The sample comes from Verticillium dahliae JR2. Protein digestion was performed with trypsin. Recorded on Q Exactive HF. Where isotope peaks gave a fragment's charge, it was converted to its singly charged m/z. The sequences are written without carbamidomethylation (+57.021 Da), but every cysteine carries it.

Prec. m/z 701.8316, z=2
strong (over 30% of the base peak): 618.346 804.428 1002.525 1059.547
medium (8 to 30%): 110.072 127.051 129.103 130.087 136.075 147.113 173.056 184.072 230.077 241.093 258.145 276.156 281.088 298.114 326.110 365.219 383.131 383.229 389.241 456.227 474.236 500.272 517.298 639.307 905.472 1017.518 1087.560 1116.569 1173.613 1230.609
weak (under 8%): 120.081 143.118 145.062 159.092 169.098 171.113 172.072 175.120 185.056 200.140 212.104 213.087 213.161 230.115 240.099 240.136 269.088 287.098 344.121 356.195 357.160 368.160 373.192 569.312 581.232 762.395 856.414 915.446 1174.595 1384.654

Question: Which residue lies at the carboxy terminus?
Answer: K (lysine).

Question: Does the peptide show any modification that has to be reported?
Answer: Negative.

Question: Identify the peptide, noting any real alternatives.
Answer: GDGGGGPTWTQLEK
Est. probability: 99%
Lower-ranked matches: none

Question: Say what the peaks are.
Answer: 147.113 is y1 +K; 276.156 is y2 +E; 389.241 is y3 +L; 517.298 is y4 +Q; 618.346 is y5 +T; 804.428 is y6 +W; 905.472 is y7 +T; 1002.525 is y8 +P; 1059.547 is y9 +G; 1116.569 is y10 +G; 1230.609 is y12 +GG; 173.056 is b2 +GD; 230.077 is b3 +G; 287.098 is b4 +G; 344.121 is b5 +G; 129.103 is y1-H2O; 130.087 is y1-NH3; 258.145 is y2-H2O; 500.272 is y4-NH3; 269.088 is b4-H2O; 326.110 is b5-H2O; 383.131 is b6-H2O; 581.232 is b8-H2O; 145.062 is a2; 172.072 is internal GGG; 212.104 is internal GGP; 230.115 is internal TQ; 159.092 is immonium W

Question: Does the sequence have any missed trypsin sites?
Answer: None were missed.

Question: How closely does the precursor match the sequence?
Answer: From the calculated m/z, 701.8335, an error of -2.7 ppm follows.

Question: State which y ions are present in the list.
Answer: y1, y2, y3, y4, y5, y6, y7, y8, y9, y10 and y12.

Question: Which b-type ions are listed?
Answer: b2, b3, b4 and b5.